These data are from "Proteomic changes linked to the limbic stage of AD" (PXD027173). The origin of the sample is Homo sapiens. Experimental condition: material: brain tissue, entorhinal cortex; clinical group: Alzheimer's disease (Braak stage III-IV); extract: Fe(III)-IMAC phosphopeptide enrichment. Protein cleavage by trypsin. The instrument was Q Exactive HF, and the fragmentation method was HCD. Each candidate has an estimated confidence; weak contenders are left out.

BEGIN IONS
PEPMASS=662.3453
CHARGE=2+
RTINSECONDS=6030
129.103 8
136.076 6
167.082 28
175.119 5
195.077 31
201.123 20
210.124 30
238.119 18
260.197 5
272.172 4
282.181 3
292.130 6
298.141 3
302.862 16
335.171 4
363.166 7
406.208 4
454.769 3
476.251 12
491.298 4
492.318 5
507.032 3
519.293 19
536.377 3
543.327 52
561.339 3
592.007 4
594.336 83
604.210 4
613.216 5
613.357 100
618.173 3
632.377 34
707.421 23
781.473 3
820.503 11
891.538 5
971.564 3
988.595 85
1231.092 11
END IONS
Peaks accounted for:
y1 +R 175.12
y2 +P 272.17
y6 594.34
y7 +L 707.42
y8 +L 820.50
y9 +A 891.54
y10 +P 988.60
y11++ +P 543.33
y10-NH3 971.56
b3-H3PO4 238.12
b4-H3PO4 335.17
b5-H3PO4 406.21
b6-H3PO4 519.29
b7-H3PO4 632.38
p-H3PO4++ 613.36
internal-PAL 282.18
internal-PPALL 492.32
Ranked matches:
- AS(+79.97)PPALLPGPAPR, probability 0.99
Chemical formula: C57H95N16O18P
Matched intensity: 68%
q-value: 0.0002
Protein's organism: Homo sapiens
Precursor neutral mass: 1322.676 Da